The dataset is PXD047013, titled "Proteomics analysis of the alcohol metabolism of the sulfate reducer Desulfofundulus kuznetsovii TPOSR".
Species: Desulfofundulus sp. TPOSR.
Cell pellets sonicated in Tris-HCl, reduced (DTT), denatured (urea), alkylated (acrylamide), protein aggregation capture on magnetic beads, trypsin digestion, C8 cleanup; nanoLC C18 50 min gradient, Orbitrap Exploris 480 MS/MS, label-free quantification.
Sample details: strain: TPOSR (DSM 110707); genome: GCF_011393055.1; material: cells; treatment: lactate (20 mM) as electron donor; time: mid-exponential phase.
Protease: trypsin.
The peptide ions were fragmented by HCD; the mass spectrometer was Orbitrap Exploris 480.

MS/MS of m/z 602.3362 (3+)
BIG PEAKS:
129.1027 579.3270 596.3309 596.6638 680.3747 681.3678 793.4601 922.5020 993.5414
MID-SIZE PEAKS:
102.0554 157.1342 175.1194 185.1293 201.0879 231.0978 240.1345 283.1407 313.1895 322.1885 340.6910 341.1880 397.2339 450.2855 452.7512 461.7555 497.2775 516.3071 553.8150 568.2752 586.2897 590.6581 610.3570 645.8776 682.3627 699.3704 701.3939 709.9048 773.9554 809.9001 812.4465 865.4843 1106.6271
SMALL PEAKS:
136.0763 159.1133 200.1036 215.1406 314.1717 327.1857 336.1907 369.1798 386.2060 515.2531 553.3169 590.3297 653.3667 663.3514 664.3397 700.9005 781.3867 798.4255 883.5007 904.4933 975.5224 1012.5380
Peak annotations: y1 (175.1194), y2 (322.1885), y3 (450.2855), y4 (579.3270), y5 (680.3747), y5^2 (340.6910), y6 (793.4601), y6^2 (397.2339), y7 (922.5020), y7^2 (461.7555), y8 (993.5414), y8^2 (497.2775), y9 (1106.6271), y9^2 (553.8150), y10^2 (610.3570), y11^2 (645.8776), y12^2 (709.9048), y13^2 (773.9554), y13^3 (516.3071), b4 (515.2531), b5 (586.2897), b6 (699.3704), b7 (812.4465), b8 (883.5007), b9 (1012.5380), y5-17 (663.3514), y7-18 (904.4933), y7-18^2 (452.7512), y8-18 (975.5224), y12-18^2 (700.9005), y12-17^2 (701.3939), b3-18 (369.1798), b5-18 (568.2752), b6-18 (681.3678), b6-18^2 (341.1880), b8-18 (865.4843), a1 (102.0554), a2 (231.0978), parent-18^3 (596.3309), parent-17^3 (596.6638), internal AI-28 (157.1342), internal AI (185.1293), internal QA (200.1036), internal AE (201.0879), internal LT (215.1406), internal QAI (313.1895), internal LAE (314.1717), internal EKQ (386.2060)
Possible sequences:
- EEKQAILAELTEKFR 0.99
Modifications: none; Theoretical neutral mass: 1803.9731 Da; Precursor mass error: +7.6 ppm; Intensity explained: 84%; Cleavages seen: 13 of 14; Residues the ladder does not order: none